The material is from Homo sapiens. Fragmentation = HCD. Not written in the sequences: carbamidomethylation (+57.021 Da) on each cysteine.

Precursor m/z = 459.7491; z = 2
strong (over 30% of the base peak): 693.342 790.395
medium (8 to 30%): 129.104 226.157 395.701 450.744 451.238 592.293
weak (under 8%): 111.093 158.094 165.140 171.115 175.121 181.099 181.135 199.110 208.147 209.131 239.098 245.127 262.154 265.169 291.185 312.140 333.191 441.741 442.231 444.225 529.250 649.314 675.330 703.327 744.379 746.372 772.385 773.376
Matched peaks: 175.121 [y1 +R], 262.154 [y2 +S], 333.191 [y3 +A], 592.293 [y5 +MQ], 693.342 [y6 +T], 790.395 [y7 +P], 395.701 [y7^2+], 226.157 [b2 +KP], 744.379 [b7], 158.094 [y1-NH3], 245.127 [y2-NH3], 444.225 [y4-NH3], 675.330 [y6-H2O], 772.385 [y7-H2O], 773.376 [y7-NH3], 208.147 [b2-H2O], 209.131 [b2-NH3], 450.744 [precursor-H2O^2+], 451.238 [precursor-NH3^2+], 171.115 [int. PT-CO], 181.099 [int. PT-H2O], 199.110 [int. PT], 529.250 [int. PTMQA]
Putative IDs:
  KPTMQASR	almost certain, 99%
Theoretical neutral mass: 917.4753 Da; Matched intensity: 90%; Bond coverage: 6 of 7; Source protein: Ras-related protein Rab-31 (RAB31, Q13636); Position in protein: 185-192; Stretches of unproven order: M4-Q5